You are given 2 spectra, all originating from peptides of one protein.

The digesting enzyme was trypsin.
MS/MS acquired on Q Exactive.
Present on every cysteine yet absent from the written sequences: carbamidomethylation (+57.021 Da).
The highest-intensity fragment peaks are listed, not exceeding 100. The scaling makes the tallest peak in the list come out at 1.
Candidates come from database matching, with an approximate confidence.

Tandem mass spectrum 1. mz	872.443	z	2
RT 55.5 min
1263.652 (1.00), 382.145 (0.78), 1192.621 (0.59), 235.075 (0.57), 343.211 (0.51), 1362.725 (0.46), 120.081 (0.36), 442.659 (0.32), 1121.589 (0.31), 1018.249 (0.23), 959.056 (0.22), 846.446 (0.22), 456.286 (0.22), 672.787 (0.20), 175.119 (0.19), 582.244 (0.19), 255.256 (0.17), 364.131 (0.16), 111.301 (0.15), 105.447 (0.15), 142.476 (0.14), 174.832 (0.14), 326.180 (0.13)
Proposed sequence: M(+15.99)SFVAASSTSGFVIPAR (confident)
Ions assigned: 1263.652 [y13], 382.145 [b3], 1192.621 [y12], 235.075 [b2], 343.211 [y3], 1362.725 [y14], 120.081 [Imm-F], 1121.589 [y11], 456.286 [y4], 175.119 [y1], 364.131 [b3-H2O], 326.180 [y3-NH3]

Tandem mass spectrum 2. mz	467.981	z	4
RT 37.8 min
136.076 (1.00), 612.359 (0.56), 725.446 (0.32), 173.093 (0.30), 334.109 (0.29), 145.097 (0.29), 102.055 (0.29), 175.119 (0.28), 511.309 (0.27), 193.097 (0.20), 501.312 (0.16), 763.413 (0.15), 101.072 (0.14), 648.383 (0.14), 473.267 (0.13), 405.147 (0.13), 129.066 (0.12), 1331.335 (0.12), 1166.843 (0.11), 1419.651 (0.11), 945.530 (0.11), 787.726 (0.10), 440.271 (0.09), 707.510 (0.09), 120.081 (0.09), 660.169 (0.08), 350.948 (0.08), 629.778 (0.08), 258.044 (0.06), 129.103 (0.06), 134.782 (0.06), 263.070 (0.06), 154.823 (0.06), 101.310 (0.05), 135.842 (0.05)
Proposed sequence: ADM(+15.99)AYVGAEGYLTAHKR (confident)
Ions assigned: 136.076 [Imm-Y], 612.359 [y5], 725.446 [y6], 173.093 [internal TA], 334.109 [b3], 145.097 [internal TA-CO], 102.055 [Imm-E], 175.119 [y1], 511.309 [y4], 101.072 [internal GA-CO], 473.267 [y8(2+)], 405.147 [b4], 129.066 [internal GA], 945.530 [y8], 440.271 [y3], 263.070 [internal DM(+15.99)]

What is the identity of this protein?
Phosphate/phosphite/phosphonate ABC transporter, periplasmic binding protein (HMPREF9195_00024, A0AA87TFY4, Treponema medium).

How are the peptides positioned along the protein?
ADMAYVGAEGYLTAHKR (98-114), MSFVAASSTSGFVIPAR (167-183).

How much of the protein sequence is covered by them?
The protein has 351 residues and they cover 34 of them (10%).